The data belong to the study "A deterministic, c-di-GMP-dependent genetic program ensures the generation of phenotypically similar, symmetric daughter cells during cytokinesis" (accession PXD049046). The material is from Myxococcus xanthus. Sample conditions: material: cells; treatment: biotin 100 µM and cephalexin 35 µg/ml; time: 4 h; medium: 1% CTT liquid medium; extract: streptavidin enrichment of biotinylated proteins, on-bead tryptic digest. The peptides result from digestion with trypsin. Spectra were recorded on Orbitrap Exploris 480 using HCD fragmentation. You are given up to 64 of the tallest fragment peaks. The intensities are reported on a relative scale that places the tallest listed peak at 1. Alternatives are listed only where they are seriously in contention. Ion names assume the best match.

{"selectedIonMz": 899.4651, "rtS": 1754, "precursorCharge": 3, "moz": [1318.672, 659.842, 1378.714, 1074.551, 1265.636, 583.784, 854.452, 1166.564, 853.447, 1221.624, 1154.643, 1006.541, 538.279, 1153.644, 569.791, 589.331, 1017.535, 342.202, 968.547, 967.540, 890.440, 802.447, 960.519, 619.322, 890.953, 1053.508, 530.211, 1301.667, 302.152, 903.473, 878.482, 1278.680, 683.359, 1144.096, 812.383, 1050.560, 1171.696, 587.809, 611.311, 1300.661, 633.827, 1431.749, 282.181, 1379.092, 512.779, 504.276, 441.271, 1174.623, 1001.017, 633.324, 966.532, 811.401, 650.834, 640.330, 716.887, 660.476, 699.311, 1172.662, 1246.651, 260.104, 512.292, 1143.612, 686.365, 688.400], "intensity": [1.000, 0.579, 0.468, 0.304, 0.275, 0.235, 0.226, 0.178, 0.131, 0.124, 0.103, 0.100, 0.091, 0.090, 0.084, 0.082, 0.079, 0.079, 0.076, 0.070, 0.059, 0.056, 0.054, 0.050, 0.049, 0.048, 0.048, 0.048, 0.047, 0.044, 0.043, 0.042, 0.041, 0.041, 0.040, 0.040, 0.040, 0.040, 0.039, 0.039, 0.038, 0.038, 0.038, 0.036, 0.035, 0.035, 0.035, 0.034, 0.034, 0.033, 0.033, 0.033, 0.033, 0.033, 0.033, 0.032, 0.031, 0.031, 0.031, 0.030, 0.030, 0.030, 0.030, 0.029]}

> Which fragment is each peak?
1318.672: y13 | 659.842: y13++ | 1378.714: b13 | 1074.551: y11 | 1265.636: b12 | 583.784: b11++ | 1166.564: b11 | 1221.624: y12 | 1006.541: b10 | 589.331: y5 | 1017.535: y10 | 342.202: b3 | 802.447: y7 | 960.519: y9 | 1301.667: y13-NH3 | 302.152: internal PFG | 878.482: b8 | 611.311: y12++ | 1300.661: y13-H2O | 633.827: b12++ 13C | 1431.749: y14 | 441.271: b4 | 633.324: b12++ | 650.834: y13-H2O++ | 688.400: y6

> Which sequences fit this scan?
#1 LVEVATQHGAC[Carbamidomethyl]VIPFGGGTNVTEALR (confidence 99%)

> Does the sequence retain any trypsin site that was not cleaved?
No site was missed.

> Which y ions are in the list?
y5, y6, y7, y9, y10, y11, y12, y13 and y14.